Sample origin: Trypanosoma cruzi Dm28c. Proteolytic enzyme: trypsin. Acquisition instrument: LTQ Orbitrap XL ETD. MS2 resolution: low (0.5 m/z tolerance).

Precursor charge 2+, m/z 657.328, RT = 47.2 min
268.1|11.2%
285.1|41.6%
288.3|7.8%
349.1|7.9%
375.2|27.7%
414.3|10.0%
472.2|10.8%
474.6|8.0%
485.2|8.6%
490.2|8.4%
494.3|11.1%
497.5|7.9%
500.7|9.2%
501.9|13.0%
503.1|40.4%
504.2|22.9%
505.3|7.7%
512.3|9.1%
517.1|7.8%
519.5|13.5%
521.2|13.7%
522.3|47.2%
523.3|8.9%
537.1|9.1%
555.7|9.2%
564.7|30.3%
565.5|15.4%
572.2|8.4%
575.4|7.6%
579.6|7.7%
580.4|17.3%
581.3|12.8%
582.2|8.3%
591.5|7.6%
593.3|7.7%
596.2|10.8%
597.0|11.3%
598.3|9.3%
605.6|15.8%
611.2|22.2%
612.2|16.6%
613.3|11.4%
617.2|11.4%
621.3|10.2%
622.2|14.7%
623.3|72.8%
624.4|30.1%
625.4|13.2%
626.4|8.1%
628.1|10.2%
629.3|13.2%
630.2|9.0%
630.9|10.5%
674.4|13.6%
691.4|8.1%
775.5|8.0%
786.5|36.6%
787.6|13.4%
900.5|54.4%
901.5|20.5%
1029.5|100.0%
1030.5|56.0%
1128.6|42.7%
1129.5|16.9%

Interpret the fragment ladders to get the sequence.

The neutral mass of the precursor (m/z 657.328, 2+) is 1312.641 Da.

y ions, from the C-terminus, starting at water plus a proton (19.018):
y2 288.3: +269.3 = possibly L/I + R (order not shown)
y3 375.2: +86.9 = S
y4 522.3: +147.1 = F
y5 623.3: +101.0 = T
y6 786.5: +163.2 = Y
y7 900.5: +114.0 = N
y8 1029.5: +129.0 = E
y9 1128.6: +99.1 = V
Mass difference, last y ion to MH+: 185.0 = possibly A + N, or G + K/Q (order not shown)

b ladder, read from the N-terminal end, beginning with a proton (1.007):
b? 285.1: +284.1 = possibly F + H, or H + M(+15.99), or K/Q + R (order not shown)
b? 414.3: +129.2 = E
b? 691.4: +277.1 = possibly N + Y (order not shown)

Reading, N- to C-terminus: [185.0]VENYTFS[269.3] (unresolved stretches are given as masses).

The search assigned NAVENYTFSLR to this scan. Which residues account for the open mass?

185.0 = NA (calculated 185.080)
269.3 = LR (calculated 269.185)
Whole peptide: calculated 1312.641 Da, measured 1312.641.

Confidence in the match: very high
Ions assigned:
| m/z | ion |
|---|---|
| 288.3 | y2 +LR |
| 375.2 | y3 +S |
| 522.3 | y4 +F |
| 623.3 | y5 +T |
| 786.5 | y6 +Y |
| 900.5 | y7 +N |
| 1029.5 | y8 +E |
| 1128.6 | y9 +V |
| 564.7 | y9++ |
| 285.1 | b3 +NAV |
| 414.3 | b4 +E |
| 691.4 | b6 +NY |
| 591.5 | y10-H2O++ |
| 268.1 | b3-NH3 |
| 775.5 | b7-NH3 |
| 523.3 | y4 M+1 |
| 624.4 | y5 M+1 |
| 787.6 | y6 M+1 |
| 901.5 | y7 M+1 |
| 1030.5 | y8 M+1 |
| 1129.5 | y9 M+1 |